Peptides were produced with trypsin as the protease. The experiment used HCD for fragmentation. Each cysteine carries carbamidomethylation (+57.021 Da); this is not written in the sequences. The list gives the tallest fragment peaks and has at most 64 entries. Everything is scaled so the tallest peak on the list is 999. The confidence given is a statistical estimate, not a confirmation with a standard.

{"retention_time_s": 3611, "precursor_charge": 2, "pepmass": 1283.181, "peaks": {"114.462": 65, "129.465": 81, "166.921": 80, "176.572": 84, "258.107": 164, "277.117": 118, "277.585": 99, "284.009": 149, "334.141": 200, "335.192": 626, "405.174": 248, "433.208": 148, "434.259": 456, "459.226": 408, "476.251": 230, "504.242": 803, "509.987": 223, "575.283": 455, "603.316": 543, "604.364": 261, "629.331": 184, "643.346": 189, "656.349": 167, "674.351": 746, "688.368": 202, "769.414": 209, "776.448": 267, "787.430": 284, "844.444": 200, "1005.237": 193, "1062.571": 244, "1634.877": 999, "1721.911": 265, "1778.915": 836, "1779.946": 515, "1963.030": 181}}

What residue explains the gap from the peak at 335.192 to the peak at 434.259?
A gap of 99.067 fits valine (V), residue mass 99.068.

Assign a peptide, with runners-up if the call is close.
AGEFVVALGSPFSLQNTATAGIVSTK
ID confidence: 99%
Competing matches: -

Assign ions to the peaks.
335.192 -> y3; 434.259 -> y4; 604.364 -> y6; 776.448 -> y8; 1062.571 -> y11; 769.414 -> y15^2; 1634.877 -> y16; 1721.911 -> y17; 1778.915 -> y18; 1963.030 -> y20; 258.107 -> b3; 405.174 -> b4; 504.242 -> b5; 603.316 -> b6; 674.351 -> b7; 787.430 -> b8; 844.444 -> b9; 656.349 -> b7-H2O; 476.251 -> a5; 277.117 -> internal-EF; 334.141 -> internal-GEF; 433.208 -> internal-GEFV